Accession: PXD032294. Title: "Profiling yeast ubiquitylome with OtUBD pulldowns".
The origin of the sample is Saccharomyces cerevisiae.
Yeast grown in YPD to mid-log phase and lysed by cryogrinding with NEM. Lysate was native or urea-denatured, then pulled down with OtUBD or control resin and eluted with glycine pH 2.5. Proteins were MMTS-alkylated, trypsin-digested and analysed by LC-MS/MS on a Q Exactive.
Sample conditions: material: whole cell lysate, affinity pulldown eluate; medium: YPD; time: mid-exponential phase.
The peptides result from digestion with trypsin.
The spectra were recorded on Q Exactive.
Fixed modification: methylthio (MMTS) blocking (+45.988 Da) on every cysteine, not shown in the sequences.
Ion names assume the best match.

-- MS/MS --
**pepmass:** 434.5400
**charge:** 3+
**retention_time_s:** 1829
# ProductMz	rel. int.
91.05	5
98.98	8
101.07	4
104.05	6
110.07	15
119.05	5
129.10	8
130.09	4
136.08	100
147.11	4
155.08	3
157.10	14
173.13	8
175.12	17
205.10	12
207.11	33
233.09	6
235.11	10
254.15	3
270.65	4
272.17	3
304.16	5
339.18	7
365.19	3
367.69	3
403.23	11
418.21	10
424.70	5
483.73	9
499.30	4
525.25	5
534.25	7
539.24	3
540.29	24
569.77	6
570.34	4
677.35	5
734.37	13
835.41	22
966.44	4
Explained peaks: 175.12 y1 | 304.16 y2 | 403.23 y3 | 540.29 y4 | 270.65 y4++ | 677.35 y5 | 339.18 y5++ | 734.37 y6 | 367.69 y6++ | 835.41 y7 | 418.21 y7++ | 483.73 y8++ | 534.25 y9++ | 569.77 y10++ | 235.11 b2 | 525.25 y9-H2O++ | 207.11 a2 | 205.10 TM-CO internal | 233.09 TM internal | 104.05 M immonium | 110.07 H immonium | 136.08 Y immonium
Candidates:
1) YATMTGHHVER	99%
Modifications: none
Elemental formula: C55H84N18O17S
Intensity explained: 78%
Bonds covered: 10 of 10
Protein match: Isoleucine--tRNA ligase, cytoplasmic (ILS1, P09436)
Location: 70-80
Organism: Saccharomyces cerevisiae
Observed mass: 1300.598 Da